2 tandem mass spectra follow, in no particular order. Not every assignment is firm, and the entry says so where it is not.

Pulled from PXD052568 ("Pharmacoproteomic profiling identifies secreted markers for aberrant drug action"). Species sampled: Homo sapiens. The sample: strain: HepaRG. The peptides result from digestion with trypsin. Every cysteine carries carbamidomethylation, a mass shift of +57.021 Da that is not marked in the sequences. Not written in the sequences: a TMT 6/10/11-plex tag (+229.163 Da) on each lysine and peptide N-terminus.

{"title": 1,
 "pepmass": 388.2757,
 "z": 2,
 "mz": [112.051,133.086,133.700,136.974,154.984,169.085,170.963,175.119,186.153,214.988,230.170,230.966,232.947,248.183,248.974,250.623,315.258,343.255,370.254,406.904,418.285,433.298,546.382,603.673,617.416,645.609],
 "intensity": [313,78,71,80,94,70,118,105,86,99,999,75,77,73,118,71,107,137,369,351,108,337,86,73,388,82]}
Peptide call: no reliable match

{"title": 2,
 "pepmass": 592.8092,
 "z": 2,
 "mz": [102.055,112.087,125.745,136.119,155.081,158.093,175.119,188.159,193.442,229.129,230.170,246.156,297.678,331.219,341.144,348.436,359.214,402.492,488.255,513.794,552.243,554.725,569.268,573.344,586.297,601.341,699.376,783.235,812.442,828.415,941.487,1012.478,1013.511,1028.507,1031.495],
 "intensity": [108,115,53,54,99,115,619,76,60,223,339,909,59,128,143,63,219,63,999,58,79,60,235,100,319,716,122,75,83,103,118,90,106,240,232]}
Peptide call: unknown